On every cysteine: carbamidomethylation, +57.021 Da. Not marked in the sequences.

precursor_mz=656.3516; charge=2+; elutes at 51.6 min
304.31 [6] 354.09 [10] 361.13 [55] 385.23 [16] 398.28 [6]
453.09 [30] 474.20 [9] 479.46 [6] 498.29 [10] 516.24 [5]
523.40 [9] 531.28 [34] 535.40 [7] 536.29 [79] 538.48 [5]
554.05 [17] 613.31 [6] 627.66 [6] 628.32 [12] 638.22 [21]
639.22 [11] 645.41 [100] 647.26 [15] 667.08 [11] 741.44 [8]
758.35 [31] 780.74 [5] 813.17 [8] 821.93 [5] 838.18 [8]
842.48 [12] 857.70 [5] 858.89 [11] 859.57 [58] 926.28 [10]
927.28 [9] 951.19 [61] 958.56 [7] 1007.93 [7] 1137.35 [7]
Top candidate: [Gln->pyro-Glu]-QLEVTINGIGER
Probability: 99%
Mods: cyclisation to pyroglutamate on the N-terminus | Bond coverage: 9 of 11 | Neutral mass: 1310.689 Da | Residues the ladder does not order: Q1-E3
Ion assignments:
m/z 645.41: y6
m/z 536.29: b5-H2O
m/z 951.19: b9
m/z 859.57: y8
m/z 361.13: y3
m/z 531.28: y5
m/z 758.35: y7
m/z 453.09: b4
m/z 554.05: b5
m/z 647.26: precursor-H2O++
m/z 628.32: y6-NH3
m/z 842.48: y8-NH3
m/z 667.08: b6
m/z 354.09: b3
m/z 474.20: y4
m/z 741.44: y7-NH3
m/z 838.18: b8
m/z 535.40: y10-H2O++
m/z 1137.35: b11
m/z 958.56: y9
m/z 304.31: y2

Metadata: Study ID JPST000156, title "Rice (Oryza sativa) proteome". Species of origin: Oryza sativa. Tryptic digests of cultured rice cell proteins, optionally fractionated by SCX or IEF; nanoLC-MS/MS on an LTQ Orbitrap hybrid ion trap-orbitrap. Sample conditions: material: undifferentiated cultured cells; extract: tryptic digest; fraction: SCX flow-through. The protein sample was treated with trypsin for digestion. How were the spectra acquired? On LTQ Orbitrap, using CID. Low-resolution MS/MS; allow 0.5 m/z on fragment masses.